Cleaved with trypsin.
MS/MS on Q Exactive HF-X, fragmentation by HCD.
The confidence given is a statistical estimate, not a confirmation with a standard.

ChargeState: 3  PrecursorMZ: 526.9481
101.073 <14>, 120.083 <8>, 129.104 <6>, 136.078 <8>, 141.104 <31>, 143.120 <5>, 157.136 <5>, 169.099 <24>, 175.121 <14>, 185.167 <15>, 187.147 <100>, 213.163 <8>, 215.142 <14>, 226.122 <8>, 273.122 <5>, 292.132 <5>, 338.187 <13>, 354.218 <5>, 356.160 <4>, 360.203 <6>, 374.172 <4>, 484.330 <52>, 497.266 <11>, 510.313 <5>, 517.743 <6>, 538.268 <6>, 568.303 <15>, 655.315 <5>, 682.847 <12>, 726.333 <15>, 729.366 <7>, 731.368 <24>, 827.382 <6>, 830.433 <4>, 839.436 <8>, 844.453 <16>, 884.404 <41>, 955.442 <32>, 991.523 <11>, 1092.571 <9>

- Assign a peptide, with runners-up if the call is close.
  TISGQTFLYAHANR [very high]

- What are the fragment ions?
  187.147	a2
731.368	y6
844.453	y7
568.303	y5
215.142	b2
101.073	immonium Q
175.121	y1
682.847	y12 2+
497.266	y4
991.523	y8
1092.571	y9
120.083	immonium F
136.078	immonium Y
360.203	y3
273.122	int SGQ
374.172	int SGQT

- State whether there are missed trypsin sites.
  No site was missed.